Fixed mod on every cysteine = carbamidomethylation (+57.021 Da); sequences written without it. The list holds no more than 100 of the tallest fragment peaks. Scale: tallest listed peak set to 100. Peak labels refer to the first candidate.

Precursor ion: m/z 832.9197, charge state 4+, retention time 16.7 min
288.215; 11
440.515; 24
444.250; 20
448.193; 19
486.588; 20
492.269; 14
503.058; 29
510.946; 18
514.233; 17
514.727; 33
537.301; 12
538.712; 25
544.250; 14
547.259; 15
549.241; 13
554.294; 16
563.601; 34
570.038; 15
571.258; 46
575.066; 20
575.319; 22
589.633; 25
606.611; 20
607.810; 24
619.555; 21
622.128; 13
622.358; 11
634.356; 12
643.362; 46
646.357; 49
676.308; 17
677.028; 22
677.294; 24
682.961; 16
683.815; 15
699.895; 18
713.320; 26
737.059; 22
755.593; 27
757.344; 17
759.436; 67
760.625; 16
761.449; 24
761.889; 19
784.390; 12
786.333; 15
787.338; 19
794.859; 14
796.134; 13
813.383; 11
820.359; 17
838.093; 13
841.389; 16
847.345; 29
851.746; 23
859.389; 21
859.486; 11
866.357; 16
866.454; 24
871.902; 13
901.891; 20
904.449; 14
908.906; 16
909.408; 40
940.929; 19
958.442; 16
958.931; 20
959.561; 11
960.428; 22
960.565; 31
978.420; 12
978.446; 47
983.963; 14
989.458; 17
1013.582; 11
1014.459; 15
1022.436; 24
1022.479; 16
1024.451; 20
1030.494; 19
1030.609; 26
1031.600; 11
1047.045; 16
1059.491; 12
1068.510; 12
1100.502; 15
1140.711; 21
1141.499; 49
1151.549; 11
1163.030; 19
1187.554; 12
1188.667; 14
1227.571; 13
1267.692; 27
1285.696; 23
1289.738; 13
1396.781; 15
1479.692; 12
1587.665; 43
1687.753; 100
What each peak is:
575.319	y5
646.357	y6 +A
759.436	y7 +L
959.561	y9 +TV
1030.609	y10 +A
1188.667	y12 +GT
1285.696	y13 +P
643.362	y13++
978.446	b8
1141.499	b9 +Y
571.258	b9++
794.859	b14++
1687.753	b15 +V
908.906	b16++ +E
958.442	b17++ +V
1022.479	b18++ +Q
1013.582	y10-NH3
1267.692	y13-H2O
634.356	y13-H2O++
847.345	b7-H2O
960.428	b8-H2O
683.815	b12-H2O++
786.333	b14-NH3++
1227.571	b23-NH3++
Ranking:
  QHGHEEFIYVSGGM[Oxidation]VEVQPGTATVLADTAIR: 90%
Monoisotopic mass: 3327.6194 Da
Precursor error: +9.1 ppm
Matched intensity: 33%
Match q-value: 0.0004
Neutral mass: 3327.650 Da
Residues the ladder does not order: Q1-I8, V10-M14, G20-T21, T23-V24, D27-R31

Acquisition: For digestion, trypsin was used.